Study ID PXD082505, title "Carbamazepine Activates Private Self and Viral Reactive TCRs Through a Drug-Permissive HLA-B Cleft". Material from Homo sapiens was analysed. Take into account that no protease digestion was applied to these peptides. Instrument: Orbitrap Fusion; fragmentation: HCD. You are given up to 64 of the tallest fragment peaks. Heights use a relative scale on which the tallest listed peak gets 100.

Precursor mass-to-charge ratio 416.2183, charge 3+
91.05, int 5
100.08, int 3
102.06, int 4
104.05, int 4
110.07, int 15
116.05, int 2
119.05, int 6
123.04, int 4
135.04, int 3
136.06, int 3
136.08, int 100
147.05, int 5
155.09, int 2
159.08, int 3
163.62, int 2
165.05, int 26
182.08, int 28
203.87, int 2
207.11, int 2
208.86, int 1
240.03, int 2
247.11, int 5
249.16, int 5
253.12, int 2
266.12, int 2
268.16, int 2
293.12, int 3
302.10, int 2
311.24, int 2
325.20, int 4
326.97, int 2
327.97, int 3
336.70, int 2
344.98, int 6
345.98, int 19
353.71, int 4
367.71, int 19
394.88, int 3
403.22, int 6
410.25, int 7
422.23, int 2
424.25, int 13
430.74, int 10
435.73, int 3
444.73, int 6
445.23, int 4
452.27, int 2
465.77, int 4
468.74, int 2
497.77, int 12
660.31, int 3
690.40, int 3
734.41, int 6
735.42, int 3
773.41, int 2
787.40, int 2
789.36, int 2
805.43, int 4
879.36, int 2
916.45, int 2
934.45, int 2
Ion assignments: {"182.08": "y1", "253.12": "y2", "266.12": "b2", "268.16": "b4^2+", "734.41": "b6", "367.71": "b6^2+", "424.25": "b7^2+", "497.77": "b8^2+", "394.88": "p-64^3+", "104.05": "Imm-M", "110.07": "Imm-H", "136.08": "Imm-Y"}
Leading candidate: HQLRAQIM[Oxidation]AY [99%]
Mods: oxidation on M8
Monoisotopic mass: 1245.6288 Da
Error: +3.4 ppm
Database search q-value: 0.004
From protein: SWI/SNF-related matrix-associated actin-dependent regulator of chromatin subfamily A member 4 (SMARCA4, P51532)
Organism: Homo sapiens